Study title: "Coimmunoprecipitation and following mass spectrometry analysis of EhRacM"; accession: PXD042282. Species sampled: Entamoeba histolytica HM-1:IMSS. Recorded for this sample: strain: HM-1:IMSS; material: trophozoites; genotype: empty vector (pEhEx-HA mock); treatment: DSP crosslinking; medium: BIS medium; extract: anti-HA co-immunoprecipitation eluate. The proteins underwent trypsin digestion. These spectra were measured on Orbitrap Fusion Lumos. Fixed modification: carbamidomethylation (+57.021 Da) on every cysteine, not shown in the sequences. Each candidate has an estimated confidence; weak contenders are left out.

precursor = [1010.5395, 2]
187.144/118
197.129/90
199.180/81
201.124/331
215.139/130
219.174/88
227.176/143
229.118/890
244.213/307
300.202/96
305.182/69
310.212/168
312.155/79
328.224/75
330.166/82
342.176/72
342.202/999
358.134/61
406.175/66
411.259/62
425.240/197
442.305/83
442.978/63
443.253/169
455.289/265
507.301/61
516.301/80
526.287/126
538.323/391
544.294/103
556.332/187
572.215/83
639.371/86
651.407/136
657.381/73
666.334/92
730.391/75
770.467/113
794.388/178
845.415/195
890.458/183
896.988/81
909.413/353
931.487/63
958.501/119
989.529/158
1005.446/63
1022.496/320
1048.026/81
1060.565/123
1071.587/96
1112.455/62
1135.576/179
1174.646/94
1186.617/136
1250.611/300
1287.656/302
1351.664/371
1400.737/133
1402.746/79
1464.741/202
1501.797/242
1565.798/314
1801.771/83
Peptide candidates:
  DIIITLTDIIDQCM(+15.99)LVK, very strong
PTMs: oxidation on M14 | Matched intensity: 75% | Source protein: Tubulin interacting protein, putative (EHI_103790, C4LVM1) | Taxon: Entamoeba histolytica | Neutral mass: 2019.064 Da | Residues whose order the peaks leave open: D1-I2, C13-K17
Explained peaks:
internal IT-CO 187.14
internal IT-H2O 197.13
internal II-CO 199.18
a2 201.12
internal IT 215.14
internal II 227.18
b2 229.12
internal IIT-H2O 310.21
internal LTD-H2O 312.16
internal IIT 328.22
internal LTD 330.17
b3 342.20
y4-CH4SO 442.31
internal LTDI 443.25
b4 455.29
b5-H2O 538.32
b5 556.33
b6-H2O 651.41
y5 666.33
y6-CH4SO 730.39
b7 770.47
y6 794.39
y7-CH4SO 845.42
y7 909.41
y8-CH4SO 958.50
y8 1022.50
y9-CH4SO 1071.59
y9 1135.58
y10-CH4SO 1186.62
y10 1250.61
y11-CH4SO 1287.66
y11 1351.66
y12-CH4SO 1400.74
y12 1464.74
y13-CH4SO 1501.80
y13 1565.80